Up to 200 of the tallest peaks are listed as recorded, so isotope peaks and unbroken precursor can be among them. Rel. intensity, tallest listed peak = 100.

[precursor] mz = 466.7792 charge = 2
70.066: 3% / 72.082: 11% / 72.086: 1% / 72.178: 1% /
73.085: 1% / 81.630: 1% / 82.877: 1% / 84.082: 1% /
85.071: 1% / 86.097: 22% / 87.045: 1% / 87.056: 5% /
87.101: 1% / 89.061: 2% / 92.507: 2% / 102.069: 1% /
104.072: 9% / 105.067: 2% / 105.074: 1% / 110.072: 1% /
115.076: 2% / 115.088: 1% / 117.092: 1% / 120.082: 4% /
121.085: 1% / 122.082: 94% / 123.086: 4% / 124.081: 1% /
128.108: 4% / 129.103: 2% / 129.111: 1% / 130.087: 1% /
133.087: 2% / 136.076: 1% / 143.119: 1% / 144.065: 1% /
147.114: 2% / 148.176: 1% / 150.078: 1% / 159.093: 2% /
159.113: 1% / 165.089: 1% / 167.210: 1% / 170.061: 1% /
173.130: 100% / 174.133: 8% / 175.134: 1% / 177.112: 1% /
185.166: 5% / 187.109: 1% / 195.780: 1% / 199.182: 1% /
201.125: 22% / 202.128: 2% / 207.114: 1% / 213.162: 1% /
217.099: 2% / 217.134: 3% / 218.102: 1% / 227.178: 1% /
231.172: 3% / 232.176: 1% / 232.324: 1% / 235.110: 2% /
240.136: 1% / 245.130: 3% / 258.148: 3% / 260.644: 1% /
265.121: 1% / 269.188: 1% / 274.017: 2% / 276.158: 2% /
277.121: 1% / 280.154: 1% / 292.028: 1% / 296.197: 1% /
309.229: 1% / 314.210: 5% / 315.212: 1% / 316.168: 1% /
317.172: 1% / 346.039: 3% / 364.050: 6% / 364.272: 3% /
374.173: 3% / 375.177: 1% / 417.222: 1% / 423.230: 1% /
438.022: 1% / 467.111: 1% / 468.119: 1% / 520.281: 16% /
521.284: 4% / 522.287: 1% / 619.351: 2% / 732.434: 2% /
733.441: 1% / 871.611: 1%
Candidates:
1. SILVPFEK, probability 99%
PTMs: none; Theoretical neutral mass: 931.5379 Da; Error: +6.4 ppm; Explained intensity: 58%; Cleavage: one end was not made by the enzyme; Order not fixed by the main ion series: S1-I2
Fragment matches: y1 at 147.114, y2 at 276.158, y3 at 423.230, y4 at 520.281, y4++ at 260.644, y5 at 619.351, y6 at 732.434, b2 at 201.125, b3 at 314.210, y1-H2O at 129.103, y1-NH3 at 130.087, y2-H2O at 258.148, b3-H2O at 296.197, a2 at 173.130, internal-LV-CO at 185.166, internal-IL-CO at 199.182, internal-LV at 213.162, internal-PF-CO at 217.134, internal-IL at 227.178, internal-PF at 245.130, internal-FE at 277.121, internal-PFE at 374.173, immonium P at 70.066, immonium V at 72.082, immonium K-NH3 at 84.082, immonium L/I at 86.097, immonium F at 120.082, immonium V 13C at 73.085, immonium L/I 13C at 87.101, immonium F 13C at 121.085, a2 13C at 174.133, b2 13C at 202.128, b3 13C at 315.212, internal-PFE 13C at 375.177, y4 13C at 521.284, y4 13C2 at 522.287, y6 13C at 733.441

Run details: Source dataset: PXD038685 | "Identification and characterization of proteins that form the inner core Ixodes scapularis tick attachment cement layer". Organisms in this study: Ixodes scapularis and Oryctolagus cuniculus. Laser-captured cement from skin cryosections extracted in urea buffer, reduced (TCEP), alkylated (iodoacetamide), trypsin-digested in solution; nanoflow reversed-phase C18 LC-MS/MS on Easy NanoLC II with Q Exactive, searched against tick and rabbit proteins. Sample conditions: extract: urea protein extract, trypsin digest. Peptides were produced with trypsin as the protease. Measured on Q Exactive HF.